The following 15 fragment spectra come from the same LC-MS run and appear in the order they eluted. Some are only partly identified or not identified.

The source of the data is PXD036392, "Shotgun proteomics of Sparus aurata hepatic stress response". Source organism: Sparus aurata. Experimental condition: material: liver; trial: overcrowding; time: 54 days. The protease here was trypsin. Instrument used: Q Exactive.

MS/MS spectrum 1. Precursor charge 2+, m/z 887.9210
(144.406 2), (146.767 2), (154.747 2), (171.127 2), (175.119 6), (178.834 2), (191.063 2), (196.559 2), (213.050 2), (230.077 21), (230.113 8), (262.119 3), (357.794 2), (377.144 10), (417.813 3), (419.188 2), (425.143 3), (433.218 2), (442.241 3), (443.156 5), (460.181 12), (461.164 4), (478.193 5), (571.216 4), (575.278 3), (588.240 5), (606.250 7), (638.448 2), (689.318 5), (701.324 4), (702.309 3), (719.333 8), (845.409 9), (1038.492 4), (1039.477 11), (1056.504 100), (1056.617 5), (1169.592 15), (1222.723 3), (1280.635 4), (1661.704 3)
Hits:
1. DNFTQIPNGVNGVEDR, secure, 99%
Annotation: 175.119 y1+, 213.050 b2-NH3+, 230.077 b2+, 230.113 internal TQ, 262.119 internal NF, 377.144 b3+, 419.188 y3+, 460.181 b4-H2O+, 461.164 b4-NH3+, 478.193 b4+, 575.278 y5+, 588.240 b5-H2O+, 606.250 b5+, 689.318 y6+, 701.324 b6-H2O+, 702.309 b6-NH3+, 719.333 b6+, 845.409 y8+, 1038.492 y10-H2O+, 1039.477 y10-NH3+, 1056.504 y10+, 1169.592 y11+

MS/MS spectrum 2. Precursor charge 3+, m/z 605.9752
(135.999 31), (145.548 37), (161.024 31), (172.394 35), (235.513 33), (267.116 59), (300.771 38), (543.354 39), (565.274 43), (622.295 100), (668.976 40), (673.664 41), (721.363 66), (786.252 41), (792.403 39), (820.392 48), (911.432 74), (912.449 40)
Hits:
1. SAGFHPSGAVLAVGTMTGR, probable, 90%
Annotation: 565.274 y5+, 622.295 y6+, 721.363 y7+, 792.403 y8+, 911.432 b10+

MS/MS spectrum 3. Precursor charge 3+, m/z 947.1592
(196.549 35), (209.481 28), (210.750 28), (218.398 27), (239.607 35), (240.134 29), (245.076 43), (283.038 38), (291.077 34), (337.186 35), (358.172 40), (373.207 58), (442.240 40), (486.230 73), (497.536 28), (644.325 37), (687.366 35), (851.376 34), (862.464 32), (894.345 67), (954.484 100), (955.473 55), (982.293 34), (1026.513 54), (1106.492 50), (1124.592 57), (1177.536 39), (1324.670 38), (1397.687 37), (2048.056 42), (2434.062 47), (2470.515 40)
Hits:
1. AANTQPAAVPAPAAAAAAAEVAPVNGVDPEK, uncertain, 60%
Annotation: 240.134 internal PAA, 337.186 internal PAPA, 358.172 b4+, 373.207 y3+, 486.230 b5+, 644.325 y6+, 954.484 y9+, 1124.592 y11+, 1324.670 y13+

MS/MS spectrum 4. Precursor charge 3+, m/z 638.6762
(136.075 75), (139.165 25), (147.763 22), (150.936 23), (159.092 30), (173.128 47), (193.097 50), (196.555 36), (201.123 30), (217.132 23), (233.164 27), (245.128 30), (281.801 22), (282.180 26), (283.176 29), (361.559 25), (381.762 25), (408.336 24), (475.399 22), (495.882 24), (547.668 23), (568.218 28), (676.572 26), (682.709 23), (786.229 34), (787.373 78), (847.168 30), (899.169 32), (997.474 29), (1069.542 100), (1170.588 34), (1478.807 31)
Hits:
1. LSVSPFITPGKPWEEAR, probable, 90%
Annotation: 159.092 immonium W, 173.128 a2+, 201.123 b2+, 282.180 b3-H2O+, 283.176 internal PGK, 787.373 y6+, 1069.542 y9+, 1170.588 y10+

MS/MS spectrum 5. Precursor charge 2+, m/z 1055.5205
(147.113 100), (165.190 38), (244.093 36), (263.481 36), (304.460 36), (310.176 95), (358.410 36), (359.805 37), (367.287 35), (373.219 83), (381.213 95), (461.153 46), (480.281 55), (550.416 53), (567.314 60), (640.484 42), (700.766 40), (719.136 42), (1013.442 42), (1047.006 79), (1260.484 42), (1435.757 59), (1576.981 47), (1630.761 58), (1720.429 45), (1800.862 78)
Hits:
1. DSEELTNEERNLLSVAYK, probable, 90%
Annotation: 147.113 y1+, 244.093 internal NE, 310.176 y2+, 381.213 y3+, 461.153 b4+, 480.281 y4+, 567.314 y5+, 1047.006 parent-NH3++, 1435.757 y12+, 1630.761 b14+, 1800.862 b16+

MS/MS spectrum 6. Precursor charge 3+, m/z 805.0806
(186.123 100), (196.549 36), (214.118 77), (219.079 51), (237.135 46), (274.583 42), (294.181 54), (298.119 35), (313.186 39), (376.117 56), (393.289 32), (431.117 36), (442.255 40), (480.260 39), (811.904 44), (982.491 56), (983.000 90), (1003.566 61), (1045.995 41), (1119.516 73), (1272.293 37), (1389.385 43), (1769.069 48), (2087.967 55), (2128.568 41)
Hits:
1. NVVHASDSVEGAQREIQLWFK, probable, 90%
Annotation: 186.123 a2+, 214.118 b2+, 294.181 y2+, 313.186 b3+, 480.260 y3+, 982.491 y17++, 983.000 y17++ 13C

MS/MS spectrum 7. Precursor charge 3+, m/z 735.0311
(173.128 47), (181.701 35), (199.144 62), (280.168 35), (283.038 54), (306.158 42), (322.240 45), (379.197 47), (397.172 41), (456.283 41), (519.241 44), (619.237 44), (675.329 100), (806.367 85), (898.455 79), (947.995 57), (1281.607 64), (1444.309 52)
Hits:
1. VVVSAPSPDAPMFVMGVNEEK, probable, 90%
Annotation: 199.144 b2+, 397.172 internal PSPD, 456.283 b5+, 519.241 y4+, 675.329 y6+, 806.367 y7+

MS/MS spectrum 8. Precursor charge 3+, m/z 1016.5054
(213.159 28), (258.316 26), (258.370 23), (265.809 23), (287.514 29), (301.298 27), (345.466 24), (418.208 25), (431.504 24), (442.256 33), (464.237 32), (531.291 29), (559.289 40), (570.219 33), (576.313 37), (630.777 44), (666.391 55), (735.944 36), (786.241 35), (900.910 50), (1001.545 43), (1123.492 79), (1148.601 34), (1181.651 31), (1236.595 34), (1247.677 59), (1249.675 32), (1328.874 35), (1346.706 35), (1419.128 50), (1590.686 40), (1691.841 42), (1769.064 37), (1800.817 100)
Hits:
1. KIGYNPASVAFVPISGWHGDNMLETSEK, probable, 90%
Annotation: 464.237 y4+, 559.289 b5-NH3+, 576.313 b5+, 630.777 y11++, 900.910 y16++, 1001.545 b10+, 1123.492 y10+, 1148.601 b11+, 1236.595 y23++, 1247.677 b12+, 1590.686 y14+, 1800.817 y16+

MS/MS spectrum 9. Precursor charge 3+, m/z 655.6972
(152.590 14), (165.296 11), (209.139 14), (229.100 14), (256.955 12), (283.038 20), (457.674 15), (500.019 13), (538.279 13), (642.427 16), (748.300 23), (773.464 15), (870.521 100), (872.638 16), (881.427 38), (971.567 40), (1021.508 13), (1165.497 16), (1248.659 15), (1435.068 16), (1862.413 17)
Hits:
1. HVGMIAGGTGITPMLQLIR, probable, 90%
Annotation: 209.139 a2+, 229.100 internal PM, 538.279 b5+, 642.427 y5+, 773.464 y6+, 870.521 y7+, 881.427 b10+, 971.567 y8+

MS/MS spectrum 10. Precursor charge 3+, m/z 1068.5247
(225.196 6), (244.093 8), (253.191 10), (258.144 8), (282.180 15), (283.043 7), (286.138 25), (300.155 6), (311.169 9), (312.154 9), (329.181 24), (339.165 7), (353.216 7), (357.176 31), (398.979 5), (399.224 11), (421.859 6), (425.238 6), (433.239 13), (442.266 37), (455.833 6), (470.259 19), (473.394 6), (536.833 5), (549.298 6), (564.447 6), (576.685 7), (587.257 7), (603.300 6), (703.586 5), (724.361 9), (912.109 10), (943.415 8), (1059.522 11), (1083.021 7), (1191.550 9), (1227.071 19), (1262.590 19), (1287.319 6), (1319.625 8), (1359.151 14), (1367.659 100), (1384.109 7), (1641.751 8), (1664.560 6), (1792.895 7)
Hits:
1. LADGLPLAASMQEDEQLGRDLQQYQSQAK, probable, 90%
Annotation: 244.093 internal ADG, 282.180 internal PLA, 286.138 internal DGL, 300.155 b3+, 329.181 y3-NH3+, 339.165 b4-H2O+, 353.216 internal PLAA, 357.176 b4+, 433.239 y4+, 442.266 a5+, 470.259 b5+, 549.298 b6-H2O+, 724.361 y6+, 1191.550 y20++, 1227.071 y21++, 1262.590 y22++, 1359.151 y24-NH3++, 1367.659 y24++

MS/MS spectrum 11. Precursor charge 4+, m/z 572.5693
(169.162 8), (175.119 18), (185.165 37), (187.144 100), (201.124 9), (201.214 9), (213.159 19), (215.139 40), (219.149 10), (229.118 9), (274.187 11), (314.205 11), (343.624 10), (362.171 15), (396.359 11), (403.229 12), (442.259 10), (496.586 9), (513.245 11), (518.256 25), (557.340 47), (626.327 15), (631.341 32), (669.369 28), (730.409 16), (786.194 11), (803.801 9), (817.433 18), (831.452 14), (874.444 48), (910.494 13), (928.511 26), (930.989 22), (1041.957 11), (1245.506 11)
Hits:
1. TLVLLDNLNIRDTHSIFFR, probable, 90%
Annotation: 175.119 y1+, 187.144 a2+, 215.139 b2+, 314.205 b3+, 669.369 y5+, 874.444 y14++, 930.989 y15++

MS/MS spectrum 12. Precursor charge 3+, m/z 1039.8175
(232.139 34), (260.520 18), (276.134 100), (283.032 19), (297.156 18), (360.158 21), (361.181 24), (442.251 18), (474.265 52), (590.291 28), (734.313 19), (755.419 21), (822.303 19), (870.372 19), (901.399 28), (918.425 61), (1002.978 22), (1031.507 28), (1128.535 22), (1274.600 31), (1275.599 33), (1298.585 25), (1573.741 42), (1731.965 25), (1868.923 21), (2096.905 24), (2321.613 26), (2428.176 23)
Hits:
1. GFAFVEFESTDDAKDALENLNNTDIEGR, probable, 90%
Annotation: 232.139 y2+, 276.134 b3+, 361.181 y3+, 474.265 y4+, 901.399 y8-NH3+, 918.425 y8+, 1031.507 y9+, 1128.535 y10-NH3+, 1274.600 y11+, 1275.599 y11+ 13C, 1298.585 y23++, 1573.741 y14+

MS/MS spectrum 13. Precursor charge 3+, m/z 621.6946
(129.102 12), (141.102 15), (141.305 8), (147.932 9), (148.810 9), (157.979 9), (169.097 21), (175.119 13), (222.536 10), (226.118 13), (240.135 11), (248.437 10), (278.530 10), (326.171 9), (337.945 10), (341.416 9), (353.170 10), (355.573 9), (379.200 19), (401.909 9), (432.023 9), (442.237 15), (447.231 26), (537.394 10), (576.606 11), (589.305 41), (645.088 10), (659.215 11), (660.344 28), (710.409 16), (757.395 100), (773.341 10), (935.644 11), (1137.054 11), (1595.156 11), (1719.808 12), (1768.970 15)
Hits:
1. LGLPEVTLGLLPAAAGSQR, probable, 90%
Annotation: 141.102 internal PA-CO, 169.097 internal PA, 175.119 y1+, 240.135 internal PAA, 326.171 internal PEV, 379.200 y8++, 447.231 y4+, 589.305 y6+, 660.344 y7+, 710.409 b7+, 757.395 y8+

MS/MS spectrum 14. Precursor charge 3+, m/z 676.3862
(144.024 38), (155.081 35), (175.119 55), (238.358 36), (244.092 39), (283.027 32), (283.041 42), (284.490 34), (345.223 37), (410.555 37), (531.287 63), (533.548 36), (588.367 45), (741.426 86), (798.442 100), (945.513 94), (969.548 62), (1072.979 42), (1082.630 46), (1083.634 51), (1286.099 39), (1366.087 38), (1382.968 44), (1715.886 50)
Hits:
1. EAGFLRPVVIFGPIADVAR, probable, 90%
Annotation: 155.081 internal GP, 175.119 y1+, 345.223 y3+, 531.287 y5+, 741.426 y7+, 798.442 y8+, 945.513 y9+, 969.548 b9+, 1082.630 b10+, 1083.634 b10+ 13C

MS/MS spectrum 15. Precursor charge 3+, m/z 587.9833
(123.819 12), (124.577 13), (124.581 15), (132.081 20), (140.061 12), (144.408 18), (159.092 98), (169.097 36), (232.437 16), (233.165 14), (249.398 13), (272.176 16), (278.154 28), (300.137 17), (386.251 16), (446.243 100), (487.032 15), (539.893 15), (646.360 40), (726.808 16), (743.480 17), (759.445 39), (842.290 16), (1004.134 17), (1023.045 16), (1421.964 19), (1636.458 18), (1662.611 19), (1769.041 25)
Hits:
1. IFNTNNLWISLPAMK, probable, 90%
Annotation: 159.092 immonium W, 169.097 internal PA, 233.165 a2+, 278.154 y2+, 300.137 internal PAM, 446.243 y4+, 646.360 y6+, 759.445 y7+